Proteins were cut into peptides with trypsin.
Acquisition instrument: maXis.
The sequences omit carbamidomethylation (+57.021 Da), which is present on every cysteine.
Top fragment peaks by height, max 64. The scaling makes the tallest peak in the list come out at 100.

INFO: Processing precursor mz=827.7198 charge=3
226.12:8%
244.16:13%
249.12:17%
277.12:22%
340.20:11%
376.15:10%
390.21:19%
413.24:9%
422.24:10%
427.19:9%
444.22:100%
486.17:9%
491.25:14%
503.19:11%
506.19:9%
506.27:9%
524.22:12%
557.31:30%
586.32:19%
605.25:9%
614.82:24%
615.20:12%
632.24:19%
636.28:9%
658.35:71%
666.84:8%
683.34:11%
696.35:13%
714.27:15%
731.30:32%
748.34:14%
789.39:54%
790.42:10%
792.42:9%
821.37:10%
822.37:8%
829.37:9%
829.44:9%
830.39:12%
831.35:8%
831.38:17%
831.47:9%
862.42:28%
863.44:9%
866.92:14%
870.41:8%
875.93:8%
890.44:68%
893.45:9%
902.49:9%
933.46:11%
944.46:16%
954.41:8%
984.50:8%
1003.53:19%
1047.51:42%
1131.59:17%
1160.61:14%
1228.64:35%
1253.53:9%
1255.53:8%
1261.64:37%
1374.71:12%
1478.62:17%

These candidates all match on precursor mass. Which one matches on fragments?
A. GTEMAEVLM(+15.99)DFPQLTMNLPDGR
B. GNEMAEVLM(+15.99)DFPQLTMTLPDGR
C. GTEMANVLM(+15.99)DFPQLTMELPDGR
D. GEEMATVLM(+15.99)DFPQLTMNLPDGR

Candidate B, GNEMAEVLM(+15.99)DFPQLTMTLPDGR. b and y ions matched in the spectrum: 3 for A, 15 for B, 2 for C and 3 for D.

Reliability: near certain, 99%
Assigned peaks:
mz,ion
444.22,y4
658.35,y6
890.44,y8
789.39,y7
1228.64,y11
731.30,b7
557.31,y5
614.82,y11^2+
632.24,b6
1003.53,y9
1131.59,y10
1478.62,b13
714.27,b7-17
866.92,y15-18^2+
615.20,b6-17
503.19,b5
486.17,b5-17
427.19,y4-17
1253.53,b11
413.24,int. AEVL
226.12,int. PQ
875.93,y15^2+